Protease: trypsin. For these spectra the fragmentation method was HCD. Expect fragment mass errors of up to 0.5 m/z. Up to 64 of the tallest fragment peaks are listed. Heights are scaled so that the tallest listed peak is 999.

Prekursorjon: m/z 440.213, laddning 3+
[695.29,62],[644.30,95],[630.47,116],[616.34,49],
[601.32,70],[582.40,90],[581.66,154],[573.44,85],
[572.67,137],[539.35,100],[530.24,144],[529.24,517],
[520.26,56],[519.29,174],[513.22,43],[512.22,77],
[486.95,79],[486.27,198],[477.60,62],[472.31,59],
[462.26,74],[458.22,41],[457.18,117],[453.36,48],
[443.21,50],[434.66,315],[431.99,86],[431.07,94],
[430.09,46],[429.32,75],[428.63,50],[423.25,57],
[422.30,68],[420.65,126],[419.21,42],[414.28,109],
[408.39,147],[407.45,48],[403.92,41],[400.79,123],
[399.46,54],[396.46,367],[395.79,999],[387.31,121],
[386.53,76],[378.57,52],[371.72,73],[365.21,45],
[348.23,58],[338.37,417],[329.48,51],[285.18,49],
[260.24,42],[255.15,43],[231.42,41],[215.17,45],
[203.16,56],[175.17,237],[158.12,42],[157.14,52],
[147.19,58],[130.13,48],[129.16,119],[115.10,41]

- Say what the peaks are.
  129.16 [a1+] | 157.14 [y1-H2O+] | 175.17 [y1+] | 285.18 [b3+] | 338.37 [y5++] | 348.23 [y2-NH3+] | 365.21 [y2+] | 395.79 [y6++] | 400.79 [b7++] | 414.28 [b4+] | 429.32 [b8++] | 453.36 [y7++] | 462.26 [y3+] | 519.29 [y4+] | 520.26 [y4+ iso1] | 529.24 [b5+] | 530.24 [b5+ iso1] | 572.67 [b10++ or y10-H2O++] | 581.66 [y10++] | 644.30 [b6+]

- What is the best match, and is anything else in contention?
  RGAEDDRGPW[+3.9949]R, highly likely

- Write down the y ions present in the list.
  y1, y2, y3, y4, y5, y6, y7 and y10.